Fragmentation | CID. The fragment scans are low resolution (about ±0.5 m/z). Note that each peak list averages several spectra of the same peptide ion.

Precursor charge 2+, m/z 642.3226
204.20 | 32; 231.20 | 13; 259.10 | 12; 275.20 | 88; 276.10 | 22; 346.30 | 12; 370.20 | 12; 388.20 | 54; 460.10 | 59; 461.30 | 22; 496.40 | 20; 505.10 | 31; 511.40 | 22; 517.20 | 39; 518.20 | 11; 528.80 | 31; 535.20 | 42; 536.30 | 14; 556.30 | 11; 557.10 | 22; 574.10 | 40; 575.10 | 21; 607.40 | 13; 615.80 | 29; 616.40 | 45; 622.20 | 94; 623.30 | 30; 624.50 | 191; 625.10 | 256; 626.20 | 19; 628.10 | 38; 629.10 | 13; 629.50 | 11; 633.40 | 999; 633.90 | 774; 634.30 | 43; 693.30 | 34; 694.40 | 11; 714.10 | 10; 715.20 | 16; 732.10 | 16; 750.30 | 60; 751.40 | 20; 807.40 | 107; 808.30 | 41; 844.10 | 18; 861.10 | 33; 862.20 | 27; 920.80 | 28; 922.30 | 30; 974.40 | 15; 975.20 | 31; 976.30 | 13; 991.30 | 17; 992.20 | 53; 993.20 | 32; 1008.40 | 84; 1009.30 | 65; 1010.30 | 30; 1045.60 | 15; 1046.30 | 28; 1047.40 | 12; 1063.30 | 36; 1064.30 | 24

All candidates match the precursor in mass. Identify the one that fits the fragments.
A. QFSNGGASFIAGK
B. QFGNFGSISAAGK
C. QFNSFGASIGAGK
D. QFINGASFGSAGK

A, sequence QFSNGGASFIAGK.

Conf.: confident, 99%
Ion assignments: 633.40 precursor-18^2; 807.40 y9; 622.20 y6; 275.20 y3; 1008.40 y11; 750.30 y8; 460.10 b4-17; 388.20 y4; 535.20 y5; 808.30 y9 M+1; 574.10 b6-17; 1063.30 b11-17; 693.30 y7; 623.30 y6 M+1; 1064.30 b11-17 M+1; 751.40 y8 M+1; 536.30 y5 M+1; 694.40 y7 M+1